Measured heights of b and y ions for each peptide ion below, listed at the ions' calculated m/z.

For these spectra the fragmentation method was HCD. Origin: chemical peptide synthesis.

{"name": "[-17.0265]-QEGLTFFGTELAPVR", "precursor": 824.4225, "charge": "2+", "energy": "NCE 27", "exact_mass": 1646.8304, "peaks": {"175.119": [9.0, "y1"], "241.082": [3.0, "b2"], "298.103": [2.0, "b3"], "371.240": [88.0, "y3"], "411.187": [17.0, "b4"], "442.277": [40.0, "y4"], "512.235": [63.0, "b5"], "555.361": [18.0, "y5"], "619.332": [4.0, "y11++"], "659.304": [15.0, "b6"], "684.404": [15.0, "y6"], "785.452": [14.0, "y7"], "806.372": [16.0, "b7"], "842.473": [100.0, "y8"], "863.393": [4.0, "b8"], "964.441": [2.0, "b9"], "989.541": [93.0, "y9"], "1136.610": [55.0, "y10"], "1206.568": [3.0, "b11"], "1237.658": [29.0, "y11"]}}

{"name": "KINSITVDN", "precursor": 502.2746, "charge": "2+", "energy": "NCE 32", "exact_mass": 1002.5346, "peaks": {"133.061": [100.0, "y1"], "248.088": [77.0, "y2"], "356.229": [11.0, "b3"], "443.261": [10.0, "b4"], "556.345": [27.0, "b5"], "657.393": [32.0, "b6"], "756.461": [19.0, "b7"], "871.488": [41.0, "b8"]}}

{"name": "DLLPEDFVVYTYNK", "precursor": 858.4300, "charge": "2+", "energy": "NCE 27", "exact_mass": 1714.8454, "peaks": {"147.113": [2.0, "y1"], "229.118": [56.0, "b2"], "261.156": [5.0, "y2"], "342.202": [8.0, "b3"], "424.219": [5.0, "y3"], "525.267": [10.0, "y4"], "687.832": [100.0, "y11++"], "688.330": [53.0, "y5"], "744.374": [15.0, "y12++"], "787.398": [18.0, "y6"], "886.467": [10.0, "y7"], "1033.535": [7.0, "y8"], "1148.562": [15.0, "y9"], "1277.605": [7.0, "y10"], "1374.658": [75.0, "y11"], "1487.742": [2.0, "y12"]}}

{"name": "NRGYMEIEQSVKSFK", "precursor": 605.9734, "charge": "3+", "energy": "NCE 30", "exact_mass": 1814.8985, "peaks": {"147.113": [24.5, "y1"], "271.151": [2.0, "b2"], "294.181": [4.1, "y2"], "376.163": [10.2, "b6++"], "381.213": [12.2, "y3"], "412.237": [8.2, "y7++"], "432.705": [4.1, "b7++"], "476.759": [6.1, "y8++"], "491.236": [16.3, "b4"], "509.308": [8.2, "y4"], "533.301": [8.2, "y9++"], "597.822": [4.1, "y10++"], "608.377": [8.2, "y5"], "622.277": [22.4, "b5"], "695.409": [32.6, "y6"], "751.319": [100.0, "b6"], "823.467": [26.5, "y7"], "835.404": [8.2, "b14++"], "864.403": [32.6, "b7"], "952.510": [28.6, "y8"], "993.446": [18.4, "b8"], "1065.594": [6.1, "y9"]}}

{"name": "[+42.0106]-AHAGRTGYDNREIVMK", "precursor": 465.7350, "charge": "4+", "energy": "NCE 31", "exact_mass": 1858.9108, "peaks": {"147.113": [43.0, "y1"], "251.114": [38.0, "b2"], "278.153": [22.0, "y2"], "322.151": [8.0, "b3"], "347.175": [4.0, "b7++"], "377.222": [6.0, "y3"], "445.250": [100.0, "y7++"], "457.545": [46.0, "b12+++"], "486.220": [55.0, "b9++"], "495.239": [37.0, "b13+++"], "513.596": [16.0, "y13+++"], "528.262": [35.0, "b14+++"], "537.275": [51.0, "y14+++"], "571.942": [6.0, "b15+++"], "582.962": [18.0, "y15+++"], "685.813": [21.0, "b12++"], "741.380": [7.0, "y12++"], "742.355": [44.0, "b13++"], "791.890": [32.0, "b14++"]}}

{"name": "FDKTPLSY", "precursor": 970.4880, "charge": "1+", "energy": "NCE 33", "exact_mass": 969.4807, "peaks": {"182.081": [6.0, "y1"], "263.103": [6.0, "b2"], "269.113": [28.0, "y2"], "382.197": [9.0, "y3"], "391.198": [27.0, "b3"], "479.250": [97.0, "y4"], "492.245": [100.0, "b4"], "580.298": [18.0, "y5"], "589.298": [5.0, "b5"], "702.382": [9.0, "b6"], "708.393": [8.0, "y6"], "789.414": [6.0, "b7"]}}

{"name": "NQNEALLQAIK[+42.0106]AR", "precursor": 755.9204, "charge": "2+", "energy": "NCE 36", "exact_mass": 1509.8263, "peaks": {"175.119": [30.0, "y1"], "243.109": [55.0, "b2"], "246.156": [19.0, "y2"], "357.152": [15.0, "b3"], "416.262": [33.0, "y3"], "486.194": [15.0, "b4"], "529.346": [24.0, "y4"], "557.231": [6.0, "b5"], "600.383": [57.0, "y5"], "670.315": [3.0, "b6"], "728.441": [79.0, "y6"], "841.525": [100.0, "y7"], "954.609": [68.0, "y8"], "1025.647": [63.0, "y9"], "1154.689": [29.0, "y10"], "1268.732": [45.0, "y11"]}}